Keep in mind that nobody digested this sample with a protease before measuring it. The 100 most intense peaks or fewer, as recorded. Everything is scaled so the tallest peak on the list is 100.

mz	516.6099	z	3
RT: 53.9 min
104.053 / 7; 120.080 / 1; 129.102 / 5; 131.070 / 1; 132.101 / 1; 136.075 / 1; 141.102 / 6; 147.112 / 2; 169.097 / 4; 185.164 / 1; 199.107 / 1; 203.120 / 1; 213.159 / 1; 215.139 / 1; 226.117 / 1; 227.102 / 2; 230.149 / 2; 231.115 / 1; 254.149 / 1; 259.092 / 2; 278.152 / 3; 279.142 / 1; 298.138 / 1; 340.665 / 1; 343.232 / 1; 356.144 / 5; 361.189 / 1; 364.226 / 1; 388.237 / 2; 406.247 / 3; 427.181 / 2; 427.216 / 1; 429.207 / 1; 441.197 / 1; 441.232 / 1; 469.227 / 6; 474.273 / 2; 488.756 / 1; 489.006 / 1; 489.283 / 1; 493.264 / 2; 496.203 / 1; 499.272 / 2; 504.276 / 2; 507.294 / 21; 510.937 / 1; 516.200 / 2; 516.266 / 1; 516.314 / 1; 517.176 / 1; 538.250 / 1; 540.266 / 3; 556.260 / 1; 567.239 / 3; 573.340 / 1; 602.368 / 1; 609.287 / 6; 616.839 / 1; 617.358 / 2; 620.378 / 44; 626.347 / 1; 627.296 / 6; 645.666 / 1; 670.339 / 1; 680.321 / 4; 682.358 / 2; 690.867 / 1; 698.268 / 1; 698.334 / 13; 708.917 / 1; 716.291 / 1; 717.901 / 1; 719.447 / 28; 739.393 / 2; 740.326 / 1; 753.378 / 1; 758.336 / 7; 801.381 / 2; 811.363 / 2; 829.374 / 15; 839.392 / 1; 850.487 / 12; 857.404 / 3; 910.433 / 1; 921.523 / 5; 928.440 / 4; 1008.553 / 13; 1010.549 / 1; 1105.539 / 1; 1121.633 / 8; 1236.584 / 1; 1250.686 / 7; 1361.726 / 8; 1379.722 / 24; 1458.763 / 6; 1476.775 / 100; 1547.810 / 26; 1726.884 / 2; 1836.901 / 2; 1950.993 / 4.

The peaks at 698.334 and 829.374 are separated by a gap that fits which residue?
gap=131.040; residue=methionine (M); residue mass=131.040

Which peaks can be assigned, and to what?
immonium M (104.053), y(1)-H2O (129.102), a(2) (141.102), y(1) (147.112), b(2) (169.097), internal VL-CO (185.164), internal PE-CO (199.107), internal MV-CO (203.120), internal VL (213.159), internal LT (215.139), internal PE (227.102), internal TK (230.149), internal MV (231.115), y(4)++ (254.149), internal EE (259.092), y(2) (278.152), b(3) (298.138), internal LTK (343.232), internal PEE (356.144), internal TKM (361.189), y(3)-H2O (388.237), y(3) (406.247), b(4) (427.181), internal PEEI (469.227), internal LTKM (474.273), y(4)-H2O (489.283), y(4) (507.294), precursor-NH3+++ (510.937), b(5) (540.266), internal PEEIS (556.260), y(5)-H2O (602.368), b(6)-H2O (609.287), y(11)-H2O++ (616.839), y(5) (620.378), b(6) (627.296), a(7) (670.339), b(7)-H2O (680.321), b(7) (698.334), y(6) (719.447), a(8) (801.381), b(8)-H2O (811.363), b(8) (829.374), y(7) (850.487), b(9)-H2O (910.433), y(8) (921.523), b(9) (928.440), y(9) (1008.553), y(10) (1121.633), y(11) (1250.686), y(12) (1379.722), y(13)-H2O (1458.763), y(13) (1476.775), precursor (1547.810)

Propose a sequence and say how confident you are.
- APEEISAMVLTKMK (99%)

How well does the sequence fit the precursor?
Expected m/z 516.6106; deviation -1.3 ppm.

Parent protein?
Endoplasmic reticulum chaperone BiP (HSPA5, Q0VCX2), residues 142 to 155.

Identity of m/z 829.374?
Identity of m/z 829.374: b(8) - the first 8 residues (APEEISAM), charge 1+.